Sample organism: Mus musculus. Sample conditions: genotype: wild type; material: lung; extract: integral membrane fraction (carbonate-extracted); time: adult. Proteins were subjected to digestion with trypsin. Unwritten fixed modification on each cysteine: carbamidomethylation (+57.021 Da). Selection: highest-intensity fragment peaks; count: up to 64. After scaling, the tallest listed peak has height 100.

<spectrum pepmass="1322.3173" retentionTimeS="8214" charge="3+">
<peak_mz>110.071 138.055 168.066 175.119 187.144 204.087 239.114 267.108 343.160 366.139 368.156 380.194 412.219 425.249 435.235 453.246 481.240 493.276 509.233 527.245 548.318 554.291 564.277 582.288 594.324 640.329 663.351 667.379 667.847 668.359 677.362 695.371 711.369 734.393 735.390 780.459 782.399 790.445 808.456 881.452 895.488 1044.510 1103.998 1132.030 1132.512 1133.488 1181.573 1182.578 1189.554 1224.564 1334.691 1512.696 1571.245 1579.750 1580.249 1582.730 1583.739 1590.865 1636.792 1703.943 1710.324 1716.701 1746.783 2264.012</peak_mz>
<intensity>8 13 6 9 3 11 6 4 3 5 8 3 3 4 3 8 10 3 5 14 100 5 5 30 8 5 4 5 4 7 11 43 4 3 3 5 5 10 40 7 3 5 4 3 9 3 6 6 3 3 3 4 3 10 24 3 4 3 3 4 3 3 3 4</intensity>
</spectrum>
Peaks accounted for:
175.119,y1 +R
548.318,y4 +PYL
663.351,y5 +D
881.452,y7 +FA
1044.510,y8 +Y
1181.573,y9 +H
1582.730,y13
453.246,b4
582.288,b5 +E
695.371,b6 +L
808.456,b7 +L
1334.691,b12
667.847,b12++
435.235,b4-H2O
564.277,b5-H2O
677.362,b6-H2O
790.445,b7-H2O
187.144,a2
425.249,a4
554.291,a5
667.379,a6
780.459,a7
239.114,internal TH
267.108,internal HE
343.160,internal IND
368.156,internal THE
380.194,internal HEL
412.219,internal PSIN
481.240,internal ITHE
493.276,internal HELL
527.245,internal PSIND
640.329,internal PSINDI
110.071,Imm-H
1182.578,y9 iso1
1583.739,y13 iso1
Best candidate: TITHELLPSINDIAAIGPESFYATNDHYFADPYLR
P(correct): 0.90
Next best: nothing close
Error: -0.5 ppm | Explained intensity: 71% | Source protein: Serum paraoxonase/arylesterase 1 (Pon1, P52430) | Residues: 158-192 | Organism: Mus musculus | Measured neutral mass: 3963.930 Da